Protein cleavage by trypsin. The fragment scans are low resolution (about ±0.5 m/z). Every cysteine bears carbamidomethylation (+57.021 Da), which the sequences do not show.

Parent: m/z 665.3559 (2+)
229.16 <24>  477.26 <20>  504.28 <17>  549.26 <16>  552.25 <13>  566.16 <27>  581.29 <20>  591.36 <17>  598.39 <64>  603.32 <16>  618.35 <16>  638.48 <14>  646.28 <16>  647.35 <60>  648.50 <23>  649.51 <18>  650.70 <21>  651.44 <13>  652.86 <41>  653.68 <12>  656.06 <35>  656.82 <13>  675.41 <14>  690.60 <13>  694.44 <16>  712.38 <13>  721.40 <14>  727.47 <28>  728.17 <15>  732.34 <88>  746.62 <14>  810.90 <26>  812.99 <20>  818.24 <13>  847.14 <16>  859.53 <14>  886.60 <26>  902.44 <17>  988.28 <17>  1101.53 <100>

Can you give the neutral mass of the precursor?
Computed: 1328.697 Da. Method: (m/z − 1.00728) × 2.

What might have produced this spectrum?
EANIAVNFELPL
Match confidence: 0.99

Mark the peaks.
y2 229.16 | b6-NH3 581.29 | b6 598.39 | y5 618.35 | precursor-H2O++ 656.06 | b7 712.38 | y6 732.34 | b8 859.53 | y8 902.44 | b10 1101.53

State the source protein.
Succinate--CoA ligase [ADP-forming] subunit beta, mitochondrial (CGI_10016417, K1QCQ5), residues 441 to 452; the same sequence is also encoded elsewhere (other genes: 3).